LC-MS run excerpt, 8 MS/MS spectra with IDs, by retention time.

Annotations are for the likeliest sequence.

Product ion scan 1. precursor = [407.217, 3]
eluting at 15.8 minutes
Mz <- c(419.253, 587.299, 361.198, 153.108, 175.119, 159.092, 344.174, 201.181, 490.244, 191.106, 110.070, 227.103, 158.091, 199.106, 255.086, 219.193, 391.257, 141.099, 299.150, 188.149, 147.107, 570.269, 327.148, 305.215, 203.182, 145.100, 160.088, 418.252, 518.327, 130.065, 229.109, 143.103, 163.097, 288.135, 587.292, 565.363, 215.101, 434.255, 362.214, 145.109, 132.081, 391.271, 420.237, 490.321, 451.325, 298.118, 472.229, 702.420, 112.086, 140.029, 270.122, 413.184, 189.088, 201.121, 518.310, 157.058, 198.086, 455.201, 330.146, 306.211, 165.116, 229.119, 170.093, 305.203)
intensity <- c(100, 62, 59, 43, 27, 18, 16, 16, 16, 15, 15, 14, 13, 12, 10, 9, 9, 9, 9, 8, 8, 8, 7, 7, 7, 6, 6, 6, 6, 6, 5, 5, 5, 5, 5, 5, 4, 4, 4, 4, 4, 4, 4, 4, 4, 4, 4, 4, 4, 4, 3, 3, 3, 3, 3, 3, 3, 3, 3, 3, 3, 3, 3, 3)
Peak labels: 175.12 is y1, 361.20 is y2, 490.24 is y3, 587.29 is y4, 419.25 is b1, 518.33 is b2, 158.09 is y1-NH3, 344.17 is y2-NH3, 472.23 is y3-H2O, 570.27 is y4-NH3, 391.26 is a1, 490.32 is a2, 199.11 is int. PE-CO, 215.10 is int. VD, 227.10 is int. PE, 413.18 is int. PEW, 112.09 is imm R-NH3, 159.09 is imm W, 305.22 is tag ion
Match: (+304.21)-NVDPEWR, 99%
Molecular formula: C47[13C]7H82N15[15N]O16; Share of listed intensity explained: 49%; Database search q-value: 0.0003; Residues the ladder does not order: none

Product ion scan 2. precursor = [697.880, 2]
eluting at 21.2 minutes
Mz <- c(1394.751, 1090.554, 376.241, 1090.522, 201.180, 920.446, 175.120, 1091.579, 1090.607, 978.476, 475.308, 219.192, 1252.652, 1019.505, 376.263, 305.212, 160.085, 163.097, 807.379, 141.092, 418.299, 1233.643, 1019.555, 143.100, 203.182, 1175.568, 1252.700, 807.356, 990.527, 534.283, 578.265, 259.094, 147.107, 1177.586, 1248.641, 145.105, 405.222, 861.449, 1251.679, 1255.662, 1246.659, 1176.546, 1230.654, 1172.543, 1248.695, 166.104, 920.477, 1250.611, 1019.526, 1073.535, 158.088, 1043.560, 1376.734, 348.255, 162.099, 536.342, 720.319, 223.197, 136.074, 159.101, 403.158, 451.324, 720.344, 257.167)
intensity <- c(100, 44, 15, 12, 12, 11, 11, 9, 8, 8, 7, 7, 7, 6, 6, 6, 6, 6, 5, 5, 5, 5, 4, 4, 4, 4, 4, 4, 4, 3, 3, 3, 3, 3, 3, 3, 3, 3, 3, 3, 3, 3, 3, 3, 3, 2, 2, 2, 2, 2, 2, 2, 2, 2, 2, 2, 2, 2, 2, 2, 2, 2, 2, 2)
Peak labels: 175.12 is y1, 405.22 is y3, 720.34 is y6, 807.36 is y7, 920.45 is y8, 1019.53 is y9, 990.53 is b7, 348.26 is a1, 1394.75 is precursor, 305.21 is tag ion
Match: (+304.21)-AVLSGEEMVR, 90%
Molecular formula: C52[13C]7H103N16[15N]O19S; Share of listed intensity explained: 35%; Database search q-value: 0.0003; Residues the ladder does not order: G5-E7, M8-V9

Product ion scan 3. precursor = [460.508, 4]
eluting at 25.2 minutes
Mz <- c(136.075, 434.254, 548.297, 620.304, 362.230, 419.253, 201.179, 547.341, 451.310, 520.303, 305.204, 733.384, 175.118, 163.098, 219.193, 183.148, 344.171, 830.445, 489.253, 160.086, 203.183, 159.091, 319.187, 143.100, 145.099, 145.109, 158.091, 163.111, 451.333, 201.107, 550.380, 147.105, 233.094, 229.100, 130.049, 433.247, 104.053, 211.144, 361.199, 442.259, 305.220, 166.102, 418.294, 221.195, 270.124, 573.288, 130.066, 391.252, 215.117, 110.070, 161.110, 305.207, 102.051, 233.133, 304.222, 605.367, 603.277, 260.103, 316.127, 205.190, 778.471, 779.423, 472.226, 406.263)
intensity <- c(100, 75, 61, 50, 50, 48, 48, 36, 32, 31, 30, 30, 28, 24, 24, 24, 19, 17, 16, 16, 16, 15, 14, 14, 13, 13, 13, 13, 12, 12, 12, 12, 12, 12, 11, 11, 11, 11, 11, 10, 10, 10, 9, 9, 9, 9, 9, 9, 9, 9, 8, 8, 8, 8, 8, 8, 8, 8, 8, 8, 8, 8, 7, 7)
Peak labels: 451.31 is y1, 550.38 is y2, 778.47 is y4, 434.25 is b1, 547.34 is b2, 779.42 is b4-H2O, 406.26 is a1, 104.05 is imm M, 136.08 is imm Y, 305.21 is tag ion
Match: (+304.21)-EIYSTYPMVK(+304.21), 99%
Molecular formula: C71[13C]14H135N17[15N]2O23S; Share of listed intensity explained: 25%; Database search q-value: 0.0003; Residues the ladder does not order: Y3-Y6, P7-M8

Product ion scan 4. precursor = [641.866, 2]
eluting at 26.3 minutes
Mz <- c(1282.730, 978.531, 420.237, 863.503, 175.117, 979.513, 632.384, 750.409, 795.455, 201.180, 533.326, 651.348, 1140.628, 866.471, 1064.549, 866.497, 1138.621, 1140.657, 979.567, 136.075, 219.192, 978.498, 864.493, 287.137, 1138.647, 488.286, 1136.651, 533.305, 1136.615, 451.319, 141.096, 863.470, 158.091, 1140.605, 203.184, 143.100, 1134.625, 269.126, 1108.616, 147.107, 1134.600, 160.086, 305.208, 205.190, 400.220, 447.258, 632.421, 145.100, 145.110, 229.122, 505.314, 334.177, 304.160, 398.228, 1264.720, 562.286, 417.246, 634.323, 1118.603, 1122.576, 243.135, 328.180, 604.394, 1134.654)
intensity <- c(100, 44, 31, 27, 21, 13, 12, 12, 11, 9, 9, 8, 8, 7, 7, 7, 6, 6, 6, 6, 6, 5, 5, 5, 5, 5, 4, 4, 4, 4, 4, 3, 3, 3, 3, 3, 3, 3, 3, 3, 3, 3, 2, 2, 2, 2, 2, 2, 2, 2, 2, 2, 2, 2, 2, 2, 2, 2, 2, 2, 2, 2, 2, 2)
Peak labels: 175.12 is y1, 304.16 is y2, 417.25 is y3, 488.29 is y4, 651.35 is y5, 750.41 is y6, 863.50 is y7, 420.24 is b1, 533.33 is b2, 632.38 is b3, 795.46 is b4, 866.50 is b5, 979.57 is b6, 1108.62 is b7, 158.09 is y1-NH3, 287.14 is y2-NH3, 400.22 is y3-NH3, 634.32 is y5-NH3, 604.39 is a3, 1282.73 is precursor, 334.18 is int. VYA, 447.26 is int. IVYA, 136.08 is imm Y
Match: (+304.21)-DIVYAIER, 99%
Molecular formula: C51[13C]7H95N14[15N]O17; Share of listed intensity explained: 58%; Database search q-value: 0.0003; Residues the ladder does not order: none

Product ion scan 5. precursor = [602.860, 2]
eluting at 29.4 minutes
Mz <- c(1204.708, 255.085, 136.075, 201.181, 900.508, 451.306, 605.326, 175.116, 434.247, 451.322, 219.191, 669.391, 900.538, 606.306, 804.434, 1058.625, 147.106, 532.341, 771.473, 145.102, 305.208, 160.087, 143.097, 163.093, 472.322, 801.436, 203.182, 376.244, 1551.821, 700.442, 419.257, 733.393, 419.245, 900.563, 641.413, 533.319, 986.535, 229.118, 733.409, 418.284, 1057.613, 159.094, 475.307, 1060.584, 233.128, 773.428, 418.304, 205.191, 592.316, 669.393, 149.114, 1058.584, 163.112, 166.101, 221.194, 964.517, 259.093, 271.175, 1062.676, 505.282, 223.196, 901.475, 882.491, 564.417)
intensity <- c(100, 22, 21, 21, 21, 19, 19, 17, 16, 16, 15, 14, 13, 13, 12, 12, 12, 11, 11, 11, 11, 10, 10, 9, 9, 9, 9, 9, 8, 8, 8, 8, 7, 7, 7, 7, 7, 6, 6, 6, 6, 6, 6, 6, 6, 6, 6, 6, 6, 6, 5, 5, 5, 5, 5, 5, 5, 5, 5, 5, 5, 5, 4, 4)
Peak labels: 175.12 is y1, 472.32 is y4, 700.44 is y6, 771.47 is y7, 434.25 is b1, 505.28 is b2, 733.41 is b4, 804.43 is b5, 271.18 is y2-NH3, 1204.71 is precursor, 305.21 is tag ion
Match: (+304.21)-EAVEALLR, 90%
Molecular formula: C46[13C]7H93N14[15N]O16; Share of listed intensity explained: 30%; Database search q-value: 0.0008; Residues the ladder does not order: V3-E4

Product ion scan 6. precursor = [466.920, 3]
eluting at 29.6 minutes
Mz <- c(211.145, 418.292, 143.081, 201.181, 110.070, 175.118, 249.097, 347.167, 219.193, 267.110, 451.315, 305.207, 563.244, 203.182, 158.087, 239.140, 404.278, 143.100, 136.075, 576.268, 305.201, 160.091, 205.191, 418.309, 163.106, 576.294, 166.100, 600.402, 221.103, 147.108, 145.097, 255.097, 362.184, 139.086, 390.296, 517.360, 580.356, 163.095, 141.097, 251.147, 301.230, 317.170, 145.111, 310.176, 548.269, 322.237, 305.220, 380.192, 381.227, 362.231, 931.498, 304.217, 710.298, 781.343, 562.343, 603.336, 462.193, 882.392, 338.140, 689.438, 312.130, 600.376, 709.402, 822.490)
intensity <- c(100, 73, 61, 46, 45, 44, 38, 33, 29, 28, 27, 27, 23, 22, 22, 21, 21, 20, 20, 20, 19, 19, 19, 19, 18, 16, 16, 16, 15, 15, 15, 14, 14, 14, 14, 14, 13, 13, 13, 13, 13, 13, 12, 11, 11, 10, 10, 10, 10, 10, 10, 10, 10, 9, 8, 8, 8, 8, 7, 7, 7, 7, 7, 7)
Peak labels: 175.12 is y1, 347.17 is y3, 462.19 is y4, 563.24 is y5, 710.30 is y6, 781.34 is y7, 882.39 is y8, 418.29 is b1, 517.36 is b2, 689.44 is b4, 600.40 is b3-H2O, 390.30 is a1
Match: (+304.21)-IVTAFTDGDR, 99%
Molecular formula: C54[13C]7H99N16[15N]O20; Share of listed intensity explained: 21%; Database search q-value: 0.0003; Residues the ladder does not order: G8-D9

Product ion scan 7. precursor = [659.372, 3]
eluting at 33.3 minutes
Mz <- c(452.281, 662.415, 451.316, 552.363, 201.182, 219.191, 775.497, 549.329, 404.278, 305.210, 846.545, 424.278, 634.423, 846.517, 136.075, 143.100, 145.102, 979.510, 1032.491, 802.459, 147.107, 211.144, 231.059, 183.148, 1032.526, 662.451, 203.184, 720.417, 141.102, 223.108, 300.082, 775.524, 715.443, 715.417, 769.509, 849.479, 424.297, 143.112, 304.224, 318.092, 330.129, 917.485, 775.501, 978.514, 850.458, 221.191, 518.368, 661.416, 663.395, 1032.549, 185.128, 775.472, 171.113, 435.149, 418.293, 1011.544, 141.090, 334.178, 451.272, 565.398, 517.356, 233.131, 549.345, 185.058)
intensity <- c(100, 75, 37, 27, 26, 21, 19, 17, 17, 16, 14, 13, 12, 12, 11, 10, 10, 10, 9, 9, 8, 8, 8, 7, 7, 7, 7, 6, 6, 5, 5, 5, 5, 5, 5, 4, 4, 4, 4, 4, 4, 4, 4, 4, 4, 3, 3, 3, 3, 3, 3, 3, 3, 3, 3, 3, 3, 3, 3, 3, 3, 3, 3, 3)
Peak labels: 451.32 is y1, 552.36 is y2, 802.46 is y4, 917.49 is y5, 452.28 is b1, 549.33 is b2, 662.42 is b3, 775.50 is b4, 846.55 is b5, 634.42 is a3, 171.11 is int. AV, 183.15 is int. PI-CO, 185.13 is int. IA, 211.14 is int. PI, 136.08 is imm Y, 305.21 is tag ion
Match: (+304.21)-FPIIAVNDSYTK(+304.21), 90%
Molecular formula: C78[13C]14H146N20[15N]2O25; Share of listed intensity explained: 53%; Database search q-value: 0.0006; Residues the ladder does not order: V6-N7, S9-Y10

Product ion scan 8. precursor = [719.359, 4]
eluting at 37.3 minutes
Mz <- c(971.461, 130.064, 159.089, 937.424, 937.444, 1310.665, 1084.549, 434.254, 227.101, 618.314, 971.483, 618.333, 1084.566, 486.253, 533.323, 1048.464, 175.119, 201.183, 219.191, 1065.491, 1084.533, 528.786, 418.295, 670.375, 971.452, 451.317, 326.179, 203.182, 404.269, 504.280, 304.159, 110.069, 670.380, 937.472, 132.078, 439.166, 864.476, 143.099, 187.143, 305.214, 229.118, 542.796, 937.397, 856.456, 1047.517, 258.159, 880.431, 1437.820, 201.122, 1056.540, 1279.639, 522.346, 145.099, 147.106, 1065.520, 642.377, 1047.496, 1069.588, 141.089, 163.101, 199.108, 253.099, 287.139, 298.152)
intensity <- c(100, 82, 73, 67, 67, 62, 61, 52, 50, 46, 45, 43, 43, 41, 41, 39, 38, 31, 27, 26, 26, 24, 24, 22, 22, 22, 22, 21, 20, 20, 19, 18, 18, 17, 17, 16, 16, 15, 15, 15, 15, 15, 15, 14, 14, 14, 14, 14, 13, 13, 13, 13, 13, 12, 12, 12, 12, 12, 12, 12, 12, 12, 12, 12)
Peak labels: 175.12 is y1, 304.16 is y2, 504.28 is y4, 618.31 is y5, 880.43 is y7, 937.44 is y8, 1065.49 is y9, 1279.64 is y11, 434.25 is b1, 533.32 is b2, 670.38 is b3, 856.46 is b5, 971.48 is b6, 1084.57 is b7, 1310.67 is b9, 287.14 is y2-NH3, 1047.50 is y9-H2O, 1048.46 is y9-NH3, 1065.52 is y18-H2O++, 642.38 is a3, 201.12 is int. TV, 229.12 is int. DL, 110.07 is imm H, 159.09 is imm W, 305.21 is tag ion
Match: (+304.21)-EVHGEDLPEVWTIQGFDNTVER, 99%
Molecular formula: C120[13C]7H192N33[15N]O42; Share of listed intensity explained: 43%; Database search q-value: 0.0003; Residues the ladder does not order: G4-E5, P8-E9, V10-W11, T12-I13, F16-D17, T19-V20

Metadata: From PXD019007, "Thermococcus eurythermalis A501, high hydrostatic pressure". Taxon: Thermococcus eurythermalis. The sample: strain: A501; material: cells; medium: Thermococcales rich medium; genome: CP008887-CP008888. The proteins had been digested by trypsin. Acquired on TripleTOF 5600.